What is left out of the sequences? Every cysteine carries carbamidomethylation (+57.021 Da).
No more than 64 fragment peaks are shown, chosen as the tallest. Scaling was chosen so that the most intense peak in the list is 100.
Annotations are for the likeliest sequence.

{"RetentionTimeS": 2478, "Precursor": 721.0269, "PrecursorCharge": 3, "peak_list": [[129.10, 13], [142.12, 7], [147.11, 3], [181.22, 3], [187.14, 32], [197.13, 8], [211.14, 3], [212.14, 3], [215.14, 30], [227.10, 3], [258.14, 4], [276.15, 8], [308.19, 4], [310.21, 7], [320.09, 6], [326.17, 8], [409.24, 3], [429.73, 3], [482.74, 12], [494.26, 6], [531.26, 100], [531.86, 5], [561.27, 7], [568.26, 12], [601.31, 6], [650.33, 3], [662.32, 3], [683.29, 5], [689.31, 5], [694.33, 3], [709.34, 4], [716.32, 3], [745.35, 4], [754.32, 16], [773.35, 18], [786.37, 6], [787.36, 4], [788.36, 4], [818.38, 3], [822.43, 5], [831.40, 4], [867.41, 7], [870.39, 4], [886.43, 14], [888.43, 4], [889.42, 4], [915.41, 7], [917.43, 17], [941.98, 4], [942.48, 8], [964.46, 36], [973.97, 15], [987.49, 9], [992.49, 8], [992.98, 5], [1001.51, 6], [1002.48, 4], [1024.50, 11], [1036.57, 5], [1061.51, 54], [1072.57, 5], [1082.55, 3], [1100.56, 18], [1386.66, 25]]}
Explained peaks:
| m/z | ion |
|---|---|
| 147.11 | y1 |
| 276.15 | y2 |
| 568.26 | y4 |
| 683.29 | y5 |
| 754.32 | y6 |
| 867.41 | y7 |
| 964.46 | y8 |
| 482.74 | y8^2+ |
| 1061.51 | y9 |
| 531.26 | y9^2+ |
| 1386.66 | y12 |
| 831.40 | y14^2+ |
| 917.43 | y16^2+ |
| 973.97 | y17^2+ |
| 1024.50 | y18^2+ |
| 215.14 | b2 |
| 1001.51 | b9 |
| 1100.56 | b10 |
| 129.10 | y1-H2O |
| 258.14 | y2-H2O |
| 992.49 | y18-CH4SO^2+ |
| 197.13 | b2-H2O |
| 310.21 | b3-H2O |
| 1082.55 | b10-H2O |
| 187.14 | a2 |
| 1072.57 | a10 |
| 211.14 | internal PI |
| 227.10 | internal PE |
| 308.19 | internal PPI |
| 320.09 | internal GDM[Oxidation] |
| 326.17 | internal PEV |
| 494.26 | internal PPIAD |
| 689.31 | internal PIADYE |
Ranking: {"ITIGDM[Oxidation]KPEVPPIADYEEK": "99%"}
PTMs: oxidation on M6; Monoisotopic mass: 2160.0660 Da; Mass error: -3.3 ppm; Explained intensity: 75%; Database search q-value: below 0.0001; Order not fixed by the main ion series: G4-D5, M6-K7, P8-E9, Y16-E17

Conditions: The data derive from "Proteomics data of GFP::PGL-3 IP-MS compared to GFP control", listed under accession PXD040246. Species: Caenorhabditis elegans. Sample conditions: material: embryos; treatment: heat stress (26 °C); extract: GFP-Trap immunoprecipitation. Digestion: trypsin. The spectra come from Orbitrap Exploris 480, and fragmentation was by HCD.